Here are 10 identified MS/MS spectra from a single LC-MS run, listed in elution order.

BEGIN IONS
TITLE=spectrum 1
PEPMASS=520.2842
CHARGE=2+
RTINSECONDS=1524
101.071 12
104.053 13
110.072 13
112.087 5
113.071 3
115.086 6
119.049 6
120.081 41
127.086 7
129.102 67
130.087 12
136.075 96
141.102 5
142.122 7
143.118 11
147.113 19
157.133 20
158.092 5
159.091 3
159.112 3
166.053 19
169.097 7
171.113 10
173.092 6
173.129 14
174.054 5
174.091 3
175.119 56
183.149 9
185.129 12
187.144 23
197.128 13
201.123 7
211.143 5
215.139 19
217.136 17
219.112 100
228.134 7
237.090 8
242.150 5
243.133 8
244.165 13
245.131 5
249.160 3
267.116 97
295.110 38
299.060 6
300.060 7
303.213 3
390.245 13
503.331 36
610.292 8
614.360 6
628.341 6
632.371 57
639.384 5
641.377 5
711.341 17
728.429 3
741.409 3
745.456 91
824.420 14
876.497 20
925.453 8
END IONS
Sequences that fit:
1. YMIELSKR, secure
Mass error: +0.6 ppm
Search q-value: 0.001
Measured neutral mass: 1038.554 Da
Annotation: 175.12 (y1), 303.21 (y2), 390.25 (y3), 503.33 (y4), 632.37 (y5), 745.46 (y6), 876.50 (y7), 295.11 (b2), 158.09 (y1-NH3), 614.36 (y5-H2O), 728.43 (y6-NH3), 267.12 (a2), 173.13 (internal LS-CO), 201.12 (internal LS), 215.14 (internal IE-CO), 217.14 (internal MI-CO), 243.13 (internal IE), 245.13 (internal MI), 104.05 (Imm-M), 112.09 (Imm-R-NH3), 136.08 (Imm-Y)

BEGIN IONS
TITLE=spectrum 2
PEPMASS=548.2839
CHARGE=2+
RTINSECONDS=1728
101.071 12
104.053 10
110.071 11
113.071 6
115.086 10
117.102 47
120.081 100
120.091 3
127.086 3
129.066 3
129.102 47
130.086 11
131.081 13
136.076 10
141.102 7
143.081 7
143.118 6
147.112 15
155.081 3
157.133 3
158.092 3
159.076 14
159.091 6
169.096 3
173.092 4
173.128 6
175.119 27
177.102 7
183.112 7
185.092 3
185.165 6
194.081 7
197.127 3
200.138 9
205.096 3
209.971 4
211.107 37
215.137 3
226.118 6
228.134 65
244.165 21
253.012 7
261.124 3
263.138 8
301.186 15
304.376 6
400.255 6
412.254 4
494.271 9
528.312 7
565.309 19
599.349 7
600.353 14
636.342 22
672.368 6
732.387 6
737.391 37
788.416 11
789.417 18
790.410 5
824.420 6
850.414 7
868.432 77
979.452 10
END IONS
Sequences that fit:
1. VQMTAAAFTR, secure
Mass error: -0.9 ppm
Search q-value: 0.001
Measured neutral mass: 1094.553 Da
Annotation: 175.12 (y1), 494.27 (y4), 565.31 (y5), 636.34 (y6), 737.39 (y7), 868.43 (y8), 228.13 (b2), 158.09 (y1-NH3), 850.41 (y8-H2O), 211.11 (b2-NH3), 200.14 (a2), 115.09 (internal AA-CO), 143.08 (internal AA), 155.08 (internal TA-H2O), 173.09 (internal TA), 101.07 (Imm-Q), 104.05 (Imm-M), 120.08 (Imm-F)

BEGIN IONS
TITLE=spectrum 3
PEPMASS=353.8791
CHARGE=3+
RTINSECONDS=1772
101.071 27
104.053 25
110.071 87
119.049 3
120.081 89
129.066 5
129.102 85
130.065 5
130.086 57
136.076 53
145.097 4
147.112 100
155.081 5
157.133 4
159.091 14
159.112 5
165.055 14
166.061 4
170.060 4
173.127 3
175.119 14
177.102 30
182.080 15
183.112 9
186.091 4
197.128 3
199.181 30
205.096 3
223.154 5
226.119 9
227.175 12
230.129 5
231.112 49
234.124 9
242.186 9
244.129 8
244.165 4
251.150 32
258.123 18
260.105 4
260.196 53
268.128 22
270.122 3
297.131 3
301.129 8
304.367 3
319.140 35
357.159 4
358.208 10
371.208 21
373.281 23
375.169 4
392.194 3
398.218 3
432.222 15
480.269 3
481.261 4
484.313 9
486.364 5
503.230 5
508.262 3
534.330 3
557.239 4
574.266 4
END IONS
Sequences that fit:
1. DKMQALILK, secure
Mass error: -0.3 ppm
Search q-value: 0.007
Measured neutral mass: 1058.615 Da
Annotation: 147.11 (y1), 260.20 (y2), 373.28 (y3), 486.36 (y4), 244.13 (b2), 375.17 (b3), 503.23 (b4), 574.27 (b5), 129.10 (y1-H2O), 130.09 (y1-NH3), 242.19 (y2-H2O), 226.12 (b2-H2O), 357.16 (b3-H2O), 557.24 (b5-NH3), 101.07 (Imm-Q), 104.05 (Imm-M)

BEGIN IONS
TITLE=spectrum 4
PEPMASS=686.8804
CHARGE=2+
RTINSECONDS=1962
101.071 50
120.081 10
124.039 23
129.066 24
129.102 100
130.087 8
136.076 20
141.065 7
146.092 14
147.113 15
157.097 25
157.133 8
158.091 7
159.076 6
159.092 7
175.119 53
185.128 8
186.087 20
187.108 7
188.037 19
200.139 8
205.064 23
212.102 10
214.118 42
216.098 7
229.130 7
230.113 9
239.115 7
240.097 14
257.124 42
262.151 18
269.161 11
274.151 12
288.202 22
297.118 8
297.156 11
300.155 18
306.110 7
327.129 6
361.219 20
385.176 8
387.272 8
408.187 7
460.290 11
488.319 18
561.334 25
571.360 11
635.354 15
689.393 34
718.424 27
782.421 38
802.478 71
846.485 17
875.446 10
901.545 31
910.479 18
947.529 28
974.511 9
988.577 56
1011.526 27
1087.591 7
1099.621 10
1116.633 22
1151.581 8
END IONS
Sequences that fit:
1. AGQQSVLQTVVSR, secure
Mass error: -0.6 ppm
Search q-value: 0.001
Measured neutral mass: 1371.746 Da
Annotation: 175.12 (y1), 262.15 (y2), 361.22 (y3), 460.29 (y4), 561.33 (y5), 689.39 (y6), 802.48 (y7), 901.55 (y8), 988.58 (y9), 1116.63 (y10), 129.07 (b2), 257.12 (b3), 158.09 (y1-NH3), 239.12 (b3-H2O), 240.10 (b3-NH3), 101.07 (a2), 229.13 (a3), 186.09 (internal GQ), 187.11 (internal SV), 212.10 (internal QT-H2O), 216.10 (internal QS), 230.11 (internal QT)

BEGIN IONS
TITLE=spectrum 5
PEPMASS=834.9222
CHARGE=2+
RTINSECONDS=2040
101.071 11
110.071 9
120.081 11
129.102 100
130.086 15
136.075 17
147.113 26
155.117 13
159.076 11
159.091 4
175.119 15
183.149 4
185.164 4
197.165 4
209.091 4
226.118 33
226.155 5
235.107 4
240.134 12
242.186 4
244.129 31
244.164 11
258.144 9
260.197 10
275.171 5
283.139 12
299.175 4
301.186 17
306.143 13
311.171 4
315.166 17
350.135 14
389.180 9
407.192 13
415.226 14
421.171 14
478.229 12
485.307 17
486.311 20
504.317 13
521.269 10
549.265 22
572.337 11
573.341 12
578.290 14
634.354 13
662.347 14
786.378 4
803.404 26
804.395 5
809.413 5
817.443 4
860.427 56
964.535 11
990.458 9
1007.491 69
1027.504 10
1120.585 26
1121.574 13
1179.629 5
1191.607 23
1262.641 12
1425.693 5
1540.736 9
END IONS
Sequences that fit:
1. KDYAAIFGPQYNGPK, secure
Mass error: -0.5 ppm
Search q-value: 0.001
Measured neutral mass: 1667.830 Da
Annotation: 147.11 (y1), 244.16 (y2), 301.19 (y3), 415.23 (y4), 578.29 (y5), 803.40 (y7), 860.43 (y8), 1007.49 (y9), 1120.59 (y10), 1191.61 (y11), 1262.64 (y12), 1540.74 (y14), 244.13 (b2), 407.19 (b3), 478.23 (b4), 549.27 (b5), 662.35 (b6), 809.41 (b7), 1425.69 (b13), 129.10 (y1-H2O), 130.09 (y1-NH3), 226.16 (y2-H2O), 786.38 (y7-NH3), 990.46 (y9-NH3), 226.12 (b2-H2O), 389.18 (b3-H2O), 521.27 (a5), 634.35 (a6), 235.11 (internal YA), 283.14 (internal GPQ), 306.14 (internal YAA), 350.14 (internal DYA), 421.17 (internal DYAA), 101.07 (Imm-Q), 120.08 (Imm-F), 136.08 (Imm-Y)

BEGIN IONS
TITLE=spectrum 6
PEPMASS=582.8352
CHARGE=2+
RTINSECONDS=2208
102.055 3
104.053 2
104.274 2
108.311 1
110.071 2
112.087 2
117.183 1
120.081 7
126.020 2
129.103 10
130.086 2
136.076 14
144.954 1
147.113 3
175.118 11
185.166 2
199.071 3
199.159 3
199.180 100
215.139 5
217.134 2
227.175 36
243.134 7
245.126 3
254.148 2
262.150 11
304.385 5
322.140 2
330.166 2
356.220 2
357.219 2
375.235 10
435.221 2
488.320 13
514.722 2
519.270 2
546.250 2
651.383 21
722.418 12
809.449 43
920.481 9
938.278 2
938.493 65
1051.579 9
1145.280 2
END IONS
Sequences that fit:
1. LLESAYLISR, secure
Mass error: +0.7 ppm
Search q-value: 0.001
Measured neutral mass: 1163.656 Da
Annotation: 175.12 (y1), 262.15 (y2), 375.24 (y3), 488.32 (y4), 651.38 (y5), 722.42 (y6), 809.45 (y7), 938.49 (y8), 1051.58 (y9), 227.18 (b2), 356.22 (b3), 245.13 (y2-NH3), 920.48 (y8-H2O), 199.18 (a2), 215.14 (internal LE-CO), 243.13 (internal LE), 322.14 (internal SAY), 330.17 (internal LES), 435.22 (internal SAYL), 102.06 (Imm-E), 112.09 (Imm-R-NH3), 136.08 (Imm-Y)

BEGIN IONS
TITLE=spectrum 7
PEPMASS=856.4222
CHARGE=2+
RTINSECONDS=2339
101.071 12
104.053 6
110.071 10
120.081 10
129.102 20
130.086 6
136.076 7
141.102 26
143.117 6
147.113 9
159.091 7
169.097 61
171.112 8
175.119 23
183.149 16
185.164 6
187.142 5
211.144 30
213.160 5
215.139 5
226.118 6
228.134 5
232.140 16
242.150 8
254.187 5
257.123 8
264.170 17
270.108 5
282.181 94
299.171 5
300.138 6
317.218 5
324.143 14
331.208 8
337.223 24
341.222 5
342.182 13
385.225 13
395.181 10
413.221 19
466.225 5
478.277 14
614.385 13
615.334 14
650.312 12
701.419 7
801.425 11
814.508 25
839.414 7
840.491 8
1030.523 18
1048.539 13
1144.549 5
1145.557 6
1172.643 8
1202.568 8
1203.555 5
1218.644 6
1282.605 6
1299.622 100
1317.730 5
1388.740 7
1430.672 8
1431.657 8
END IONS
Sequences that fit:
1. APLMPGDTQWHFVGR, secure
Mass error: -0.1 ppm
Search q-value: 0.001
Measured neutral mass: 1710.830 Da
Annotation: 175.12 (y1), 232.14 (y2), 331.21 (y3), 478.28 (y4), 615.33 (y5), 1030.52 (y8), 1145.56 (y9), 1202.57 (y10), 1299.62 (y11), 650.31 (y11++), 1430.67 (y12), 169.10 (b2), 282.18 (b3), 413.22 (b4), 1282.61 (y11-NH3), 264.17 (b3-H2O), 141.10 (a2), 254.19 (a3), 385.23 (a4), 183.15 (internal PL-CO), 211.14 (internal PL), 270.11 (internal PGD), 324.14 (internal WH), 342.18 (internal PLM), 101.07 (Imm-Q), 104.05 (Imm-M), 110.07 (Imm-H), 120.08 (Imm-F), 159.09 (Imm-W)

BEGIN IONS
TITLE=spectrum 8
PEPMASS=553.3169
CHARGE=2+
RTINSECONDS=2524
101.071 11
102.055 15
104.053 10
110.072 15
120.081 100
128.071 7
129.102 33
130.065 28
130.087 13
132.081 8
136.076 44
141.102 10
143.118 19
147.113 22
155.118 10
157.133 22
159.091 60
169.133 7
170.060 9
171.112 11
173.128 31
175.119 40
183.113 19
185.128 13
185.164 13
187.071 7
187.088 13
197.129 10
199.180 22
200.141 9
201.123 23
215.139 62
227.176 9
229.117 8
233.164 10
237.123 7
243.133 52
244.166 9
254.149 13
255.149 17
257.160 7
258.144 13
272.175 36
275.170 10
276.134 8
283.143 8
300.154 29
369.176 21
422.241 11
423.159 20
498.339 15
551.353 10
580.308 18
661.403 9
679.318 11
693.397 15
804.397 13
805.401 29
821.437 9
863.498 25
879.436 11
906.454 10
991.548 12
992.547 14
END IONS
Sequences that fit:
1. IEGLISAFQK, secure
Mass error: +1.2 ppm
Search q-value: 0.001
Measured neutral mass: 1104.619 Da
Annotation: 147.11 (y1), 275.17 (y2), 422.24 (y3), 580.31 (y5), 693.40 (y6), 863.50 (y8), 992.55 (y9), 243.13 (b2), 300.15 (b3), 129.10 (y1-H2O), 130.09 (y1-NH3), 257.16 (y2-H2O), 258.14 (y2-NH3), 215.14 (a2), 101.07 (Imm-Q), 102.06 (Imm-E), 120.08 (Imm-F)

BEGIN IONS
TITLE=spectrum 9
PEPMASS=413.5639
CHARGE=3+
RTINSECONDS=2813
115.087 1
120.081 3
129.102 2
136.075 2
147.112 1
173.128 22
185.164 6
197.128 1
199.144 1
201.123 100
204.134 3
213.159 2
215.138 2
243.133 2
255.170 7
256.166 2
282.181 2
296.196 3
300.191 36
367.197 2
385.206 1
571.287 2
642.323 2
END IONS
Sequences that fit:
1. AALEVLAGFYGK, probable
Mass error: -0.6 ppm
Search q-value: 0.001
Measured neutral mass: 1237.670 Da
Annotation: 147.11 (y1), 204.13 (y2), 367.20 (y3), 571.29 (y5), 642.32 (y6), 256.17 (b3), 385.21 (b4), 129.10 (y1-H2O), 115.09 (a2), 120.08 (Imm-F), 136.08 (Imm-Y)

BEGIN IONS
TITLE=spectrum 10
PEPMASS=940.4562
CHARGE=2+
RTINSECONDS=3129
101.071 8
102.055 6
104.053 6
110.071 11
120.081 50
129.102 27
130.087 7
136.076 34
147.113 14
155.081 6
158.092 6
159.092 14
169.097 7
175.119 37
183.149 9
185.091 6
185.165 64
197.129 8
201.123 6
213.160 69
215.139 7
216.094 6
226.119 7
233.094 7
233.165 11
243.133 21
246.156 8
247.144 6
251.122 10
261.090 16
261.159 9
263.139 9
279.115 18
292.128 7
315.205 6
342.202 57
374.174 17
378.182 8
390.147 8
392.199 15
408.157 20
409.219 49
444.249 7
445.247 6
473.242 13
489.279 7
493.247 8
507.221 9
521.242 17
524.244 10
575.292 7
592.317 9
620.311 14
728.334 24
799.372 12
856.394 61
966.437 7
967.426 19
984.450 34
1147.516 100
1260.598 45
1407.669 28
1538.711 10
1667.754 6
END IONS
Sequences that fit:
1. VLEMFIYQGAGFDYAR, secure
Mass error: +0.2 ppm
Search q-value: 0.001
Measured neutral mass: 1878.898 Da
Annotation: 175.12 (y1), 246.16 (y2), 409.22 (y3), 524.24 (y4), 728.33 (y6), 799.37 (y7), 856.39 (y8), 984.45 (y9), 1147.52 (y10), 1260.60 (y11), 1407.67 (y12), 1538.71 (y13), 1667.75 (y14), 213.16 (b2), 342.20 (b3), 473.24 (b4), 620.31 (b5), 158.09 (y1-NH3), 507.22 (y4-NH3), 966.44 (y9-H2O), 967.43 (y9-NH3), 185.17 (a2), 445.25 (a4), 592.32 (a5), 215.14 (internal LE-CO), 233.09 (internal EM-CO), 233.17 (internal FI-CO), 243.13 (internal LE), 251.12 (internal MF-CO), 261.09 (internal EM), 261.16 (internal FI), 279.12 (internal MF), 292.13 (internal YQ), 374.17 (internal LEM), 390.15 (internal EMF-H2O), 392.20 (internal MFI), 408.16 (internal EMF), 521.24 (internal LEMF), 101.07 (Imm-Q), 102.06 (Imm-E), 104.05 (Imm-M), 120.08 (Imm-F), 136.08 (Imm-Y)

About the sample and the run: The sample analysed here came from Prorocentrum donghaiense. Recorded for this sample: material: cells (field phytoplankton); setting: coastal sea, dinoflagellate bloom area; extract: tryptic peptides, high-pH reversed-phase fraction. The enzyme used for digestion was trypsin. Mass spectrometer Q Exactive HF, fragmentation HCD.